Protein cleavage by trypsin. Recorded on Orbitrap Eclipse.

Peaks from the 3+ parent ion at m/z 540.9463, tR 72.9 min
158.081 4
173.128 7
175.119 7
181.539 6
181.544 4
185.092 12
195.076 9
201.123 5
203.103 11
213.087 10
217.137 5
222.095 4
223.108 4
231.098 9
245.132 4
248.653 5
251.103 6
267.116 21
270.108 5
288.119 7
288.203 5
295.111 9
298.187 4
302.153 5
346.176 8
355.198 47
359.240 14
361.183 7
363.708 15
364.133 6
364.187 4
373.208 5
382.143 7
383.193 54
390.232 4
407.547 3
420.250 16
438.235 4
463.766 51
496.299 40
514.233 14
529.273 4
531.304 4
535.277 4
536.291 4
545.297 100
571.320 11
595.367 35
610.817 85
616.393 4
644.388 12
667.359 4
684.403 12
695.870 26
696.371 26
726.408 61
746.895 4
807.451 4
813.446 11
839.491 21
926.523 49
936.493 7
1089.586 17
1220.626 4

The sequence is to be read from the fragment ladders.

At charge 3+, a precursor m/z of 540.9463 gives a neutral mass of 1619.817 Da.

y ladder, read from the C-terminal end, beginning with water plus a proton (19.018):
y1 175.119: +156.101 = R
y2 288.203: +113.084 = L/I
y3 359.240: +71.037 = A
y4 496.299: +137.059 = H
y5 595.367: +99.068 = V
y6 726.408: +131.041 = M
y7 839.491: +113.083 = L/I
y8 926.523: +87.032 = S
y9 1089.586: +163.063 = Y
y10 1220.626: +131.040 = M
The whole peptide (MH+) lies 400.20 above the last y ion, matching an unread stretch

Starting from a proton (1.007), the b series reads from the N-terminus:
b2 231.098: +230.091 = possibly E + T, or M + V (order not shown)
b3 288.119: +57.021 = G

The complement of y 1220.626 lies 113.09 from b 288.119: L/I

Partial sequence: <230.091>GLMYSLMVHALR. L is written for L/I.

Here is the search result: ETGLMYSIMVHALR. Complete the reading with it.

230.091 = ET (calculated 230.090)
Peptide mass: 1619.816 Da (calculated).

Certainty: 99%
Ion assignments: SI-CO internal at 173.128, y(1) at 175.119, SI internal at 201.123, a(2) at 203.103, b(2)-H2O at 213.087, LM-CO internal at 217.137, YS-CO internal at 223.108, b(2) at 231.098, LM internal at 245.132, y(4)^2+ at 248.653, YS internal at 251.103, MY-CO internal at 267.116, b(3)-H2O at 270.108, b(3) at 288.119, y(2) at 288.203, MY internal at 295.111, y(5)^2+ at 298.187, GLM internal at 302.153, YSI-H2O internal at 346.176, y(6)-NH3^2+ at 355.198, y(3) at 359.240, y(6)^2+ at 363.708, MYS-H2O internal at 364.133, YSI internal at 364.187, MYS internal at 382.143, b(4)-H2O at 383.193, y(7)^2+ at 420.250, y(8)^2+ at 463.766, y(4) at 496.299, b(5)-H2O at 514.233, y(9)-H2O^2+ at 536.291, y(9)^2+ at 545.297, y(5) at 595.367, y(10)^2+ at 610.817, y(11)^2+ at 667.359, y(12)^2+ at 695.870, y(12)^2+ 13C at 696.371, y(6) at 726.408, y(7) at 839.491, y(8) at 926.523, y(9) at 1089.586, y(10) at 1220.626